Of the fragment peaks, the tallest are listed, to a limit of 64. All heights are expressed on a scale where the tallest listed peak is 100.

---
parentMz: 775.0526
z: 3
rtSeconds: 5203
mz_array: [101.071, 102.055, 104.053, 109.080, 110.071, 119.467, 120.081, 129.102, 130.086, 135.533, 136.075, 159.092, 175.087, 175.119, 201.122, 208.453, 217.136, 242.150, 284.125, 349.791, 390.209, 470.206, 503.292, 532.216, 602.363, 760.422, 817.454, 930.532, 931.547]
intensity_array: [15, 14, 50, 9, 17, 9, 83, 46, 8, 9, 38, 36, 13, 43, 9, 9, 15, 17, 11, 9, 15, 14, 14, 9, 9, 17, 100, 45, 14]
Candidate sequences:
#1 EATWESVSMMLQLGGTVIGSAR	good
Calculated mass: 2322.1348 Da; Error: +0.5 ppm; Intensity explained: 59%; Backbone bonds with an ion: 7 of 21; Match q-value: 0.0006; Taxon: Mus musculus; Measured neutral mass: 2322.136 Da; Residues the ladder does not order: E1-Q12, G15-T16, G19-A21
Annotation:
175.119 y1
390.209 y4
503.292 y5
602.363 y6
760.422 y8
817.454 y9
930.532 y10
284.125 b3-18
470.206 b4-18
102.055 a1
201.122 internal TV
242.150 internal LQ
101.071 Imm-Q
104.053 Imm-M
159.092 Imm-W

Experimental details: The sample material stems from Mus musculus. Recorded for this sample: strain: C57BL/6J; material: hippocampus; time: 7 days after status epilepticus induction. Enzyme: trypsin. The mass spectrometer was Q Exactive.